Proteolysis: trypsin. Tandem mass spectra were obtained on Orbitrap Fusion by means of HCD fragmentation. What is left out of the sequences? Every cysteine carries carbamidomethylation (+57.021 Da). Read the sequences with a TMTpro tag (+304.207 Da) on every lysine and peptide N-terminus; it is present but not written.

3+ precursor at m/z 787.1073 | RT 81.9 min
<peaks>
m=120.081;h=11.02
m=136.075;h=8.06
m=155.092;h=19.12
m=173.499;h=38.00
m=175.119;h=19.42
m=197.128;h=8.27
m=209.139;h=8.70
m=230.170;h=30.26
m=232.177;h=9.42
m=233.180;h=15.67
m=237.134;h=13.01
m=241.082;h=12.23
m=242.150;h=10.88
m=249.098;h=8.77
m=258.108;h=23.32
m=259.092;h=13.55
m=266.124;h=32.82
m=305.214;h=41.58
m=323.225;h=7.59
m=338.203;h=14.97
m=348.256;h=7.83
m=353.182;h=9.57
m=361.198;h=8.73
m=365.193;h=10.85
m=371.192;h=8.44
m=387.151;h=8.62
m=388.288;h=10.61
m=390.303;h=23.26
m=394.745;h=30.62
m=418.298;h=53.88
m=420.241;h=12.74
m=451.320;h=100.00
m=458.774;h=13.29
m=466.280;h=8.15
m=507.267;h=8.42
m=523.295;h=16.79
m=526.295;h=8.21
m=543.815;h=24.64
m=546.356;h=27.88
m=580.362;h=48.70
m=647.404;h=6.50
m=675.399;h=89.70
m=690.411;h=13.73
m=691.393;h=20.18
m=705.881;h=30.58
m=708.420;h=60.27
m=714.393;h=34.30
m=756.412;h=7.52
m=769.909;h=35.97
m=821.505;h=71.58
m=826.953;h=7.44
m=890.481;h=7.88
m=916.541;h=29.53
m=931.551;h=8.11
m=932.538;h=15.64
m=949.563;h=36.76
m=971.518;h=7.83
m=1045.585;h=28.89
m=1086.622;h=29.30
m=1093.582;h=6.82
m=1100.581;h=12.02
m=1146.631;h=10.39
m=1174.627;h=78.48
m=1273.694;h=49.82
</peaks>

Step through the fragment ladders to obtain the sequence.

For the precursor at m/z 787.1073 in charge state 3+, the neutral mass is 2358.300 Da.

y ladder (C-terminus first), start = water + proton (19.018):
y1 451.320: +432.302 = K(+304.21)
y2 580.362: +129.042 = E
y3 708.420: +128.058 = Q
y4 821.505: +113.085 = L/I
y5 949.563: +128.058 = Q
y6 1086.622: +137.059 = H
Step from the final y ion to the whole peptide (MH+): 1272.69 = a stretch of undetermined residues

Series: b; read from: N-terminus; start: a proton (1.007):
b1 418.298: +417.291 = L/I with the terminal +304.21
b2 546.356: +128.058 = Q
b3 675.399: +129.043 = E
b5 916.541: +241.142 = perhaps L/I + Q (order unknown)
b6 1045.585: +129.044 = E
b7 1174.627: +129.042 = E
b8 1273.694: +99.067 = V

So far the sequence reads LQE<gap 241.142>EEVHQLQEK, with masses in place of the unread parts. L is written for L/I.

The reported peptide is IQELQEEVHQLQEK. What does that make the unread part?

241.142 Da is LQ, whose residues add up to 241.143.
Its calculated mass is 2358.304 Da, and the precursor gives 2358.300.

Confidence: 99%
Fragment ions:
209.139,VH-CO internal
237.134,VH internal
241.082,EE-H2O internal
242.150,LQ internal
258.108,QE internal
259.092,EE internal
266.124,HQ internal
305.214,cleaved tag
353.182,QEL-H2O internal
365.193,VHQ internal
371.192,QEL internal
387.151,QEE internal
390.303,a_1
418.298,b_1
451.320,y_1
466.280,y_5-H2O²⁺
507.267,HQLQ internal
543.815,y_6²⁺
546.356,b_2
580.362,y_2
647.404,a_3
675.399,b_3
690.411,y_3-H2O
691.393,y_3-NH3
705.881,b_9²⁺
708.420,y_3
769.909,b_10²⁺
821.505,y_4
890.481,b_12²⁺
916.541,b_5
931.551,y_5-H2O
932.538,y_5-NH3
949.563,y_5
971.518,y_13²⁺
1045.585,b_6
1086.622,y_6
1146.631,a_7
1174.627,b_7
1273.694,b_8